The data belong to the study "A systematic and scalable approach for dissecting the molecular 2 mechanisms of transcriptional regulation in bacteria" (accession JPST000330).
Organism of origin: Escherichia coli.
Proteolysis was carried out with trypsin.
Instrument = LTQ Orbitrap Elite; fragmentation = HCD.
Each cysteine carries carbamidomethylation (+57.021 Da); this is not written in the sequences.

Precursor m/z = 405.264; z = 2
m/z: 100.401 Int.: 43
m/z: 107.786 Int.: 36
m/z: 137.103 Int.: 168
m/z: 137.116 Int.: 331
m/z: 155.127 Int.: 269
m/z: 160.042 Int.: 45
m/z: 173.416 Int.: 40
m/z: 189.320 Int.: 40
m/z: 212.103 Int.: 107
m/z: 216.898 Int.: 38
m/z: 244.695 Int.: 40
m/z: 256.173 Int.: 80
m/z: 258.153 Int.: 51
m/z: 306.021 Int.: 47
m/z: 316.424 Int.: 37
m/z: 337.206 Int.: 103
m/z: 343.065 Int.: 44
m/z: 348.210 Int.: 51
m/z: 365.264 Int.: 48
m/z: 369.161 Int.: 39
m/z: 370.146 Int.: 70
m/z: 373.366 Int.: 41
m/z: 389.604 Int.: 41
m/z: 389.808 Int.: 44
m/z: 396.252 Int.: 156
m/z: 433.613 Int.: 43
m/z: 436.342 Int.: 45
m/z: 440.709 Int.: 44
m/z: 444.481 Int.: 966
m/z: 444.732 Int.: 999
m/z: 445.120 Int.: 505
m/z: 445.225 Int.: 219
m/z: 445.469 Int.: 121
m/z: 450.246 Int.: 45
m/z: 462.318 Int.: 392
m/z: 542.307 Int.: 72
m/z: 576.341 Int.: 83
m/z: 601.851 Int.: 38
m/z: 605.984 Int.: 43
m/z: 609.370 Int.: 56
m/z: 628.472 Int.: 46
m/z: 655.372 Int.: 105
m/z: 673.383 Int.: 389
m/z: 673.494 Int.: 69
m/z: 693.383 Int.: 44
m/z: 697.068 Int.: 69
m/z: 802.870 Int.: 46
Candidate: K[+8.0142]PNPPIK[+8.0142], 99%
Formula: C25[13C]12H64N6[15N]4O9; Calculated monoisotopic mass: 808.5142 Da; Intensity explained: 31%; Backbone bonds with an ion: 6 of 6; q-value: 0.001; Protein match: Peptidyl-prolyl cis-trans isomerase A (ppiA, P0AFL5); Residues: 92-98; Taxon: Escherichia coli; Measured neutral mass: 808.513 Da
Peaks accounted for: 137.116 y1-H2O, 155.127 y1, 337.206 y6++, 348.210 b3, 365.264 y3, 396.252 prec-H2O++, 462.318 y4, 542.307 b5, 576.341 y5, 655.372 b6, 673.383 y6